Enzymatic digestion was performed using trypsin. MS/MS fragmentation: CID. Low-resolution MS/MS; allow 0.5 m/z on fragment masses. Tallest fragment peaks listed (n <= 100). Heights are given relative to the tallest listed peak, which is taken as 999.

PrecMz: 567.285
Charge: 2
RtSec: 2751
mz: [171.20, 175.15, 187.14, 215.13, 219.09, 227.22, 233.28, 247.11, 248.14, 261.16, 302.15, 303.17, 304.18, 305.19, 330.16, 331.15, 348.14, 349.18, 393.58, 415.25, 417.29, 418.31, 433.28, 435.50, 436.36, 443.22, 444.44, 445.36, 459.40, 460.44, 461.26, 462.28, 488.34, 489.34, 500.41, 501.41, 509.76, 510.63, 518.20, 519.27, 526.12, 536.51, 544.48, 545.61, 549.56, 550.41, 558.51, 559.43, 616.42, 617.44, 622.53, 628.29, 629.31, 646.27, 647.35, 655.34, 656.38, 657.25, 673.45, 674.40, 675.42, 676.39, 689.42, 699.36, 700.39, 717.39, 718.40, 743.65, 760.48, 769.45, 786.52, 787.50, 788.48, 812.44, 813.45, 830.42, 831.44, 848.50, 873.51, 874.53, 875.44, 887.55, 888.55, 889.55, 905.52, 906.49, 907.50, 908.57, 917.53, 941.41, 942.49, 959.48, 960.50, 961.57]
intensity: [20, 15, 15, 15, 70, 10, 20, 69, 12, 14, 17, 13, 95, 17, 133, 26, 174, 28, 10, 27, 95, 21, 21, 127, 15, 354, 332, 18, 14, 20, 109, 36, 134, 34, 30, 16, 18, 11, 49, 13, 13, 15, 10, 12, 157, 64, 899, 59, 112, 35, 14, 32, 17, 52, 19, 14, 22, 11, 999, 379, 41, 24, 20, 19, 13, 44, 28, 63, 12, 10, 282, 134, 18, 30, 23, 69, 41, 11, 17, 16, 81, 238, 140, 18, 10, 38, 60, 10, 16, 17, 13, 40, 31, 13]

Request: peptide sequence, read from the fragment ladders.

The precursor m/z of 567.285 at charge 2+ translates to a neutral mass of 1132.555 Da.

Here is the y series, read from the C-terminus and starting from water plus a proton (19.018):
y2 304.18: +285.16 = a mass that would fit E + R, or V + W
y3 417.29: +113.11 = L/I
y4 488.34: +71.05 = A
y5 616.42: +128.08 = K/Q
y6 673.45: +57.03 = G
y7 786.52: +113.07 = L/I
y8 887.55: +101.03 = T
From: last y ion; to: whole peptide (MH+); difference: 246.01 = a mass that would fit D + M, or F + V, or M(+15.99) + V

b series, reading in from the N-terminus, initial value a proton (1.007):
b2 247.11: +246.10 = a mass that would fit D + M, or F + V, or M(+15.99) + V
b3 348.14: +101.03 = T
b4 461.26: +113.12 = L/I
b5 518.20: +56.94 = G
b6 646.27: +128.07 = K/Q
b7 717.39: +71.12 = A
b8 830.42: +113.03 = L/I
b9 959.48: +129.06 = E
From the final b ion to the whole peptide (MH+ minus water): 156.07 = R

Together the steps give (246.10 Da)TLG(K/Q)ALER, with each open stretch written as its mass. Leu and Ile weigh the same, so both are written L.

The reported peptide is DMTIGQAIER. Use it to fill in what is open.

DM accounts for the 246.10 gap (calc. 246.067).
Its calculated mass is 1132.555 Da, and the precursor gives 1132.555.

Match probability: 99%
Annotation: 219.09 is a2; 247.11 is b2; 304.18 is y2; 330.16 is b3-H2O; 348.14 is b3; 417.29 is y3; 418.31 is y3 isotope; 433.28 is a4; 435.50 is y8-H2O++; 443.22 is b4-H2O; 461.26 is b4; 462.28 is b4 isotope; 488.34 is y4; 489.34 is y4 isotope; 500.41 is b5-H2O; 518.20 is b5; 519.27 is b5 isotope; 558.51 is p-H2O++; 616.42 is y5; 617.44 is y5 isotope; 628.29 is b6-H2O; 646.27 is b6; 647.35 is b6 isotope; 656.38 is y6-NH3; 657.25 is y6-NH3 isotope; 673.45 is y6; 674.40 is y6 isotope; 689.42 is a7; 717.39 is b7; 786.52 is y7; 787.50 is y7 isotope; 812.44 is b8-H2O; 830.42 is b8; 831.44 is b8 isotope; 887.55 is y8; 888.55 is y8 isotope; 959.48 is b9; 960.50 is b9 isotope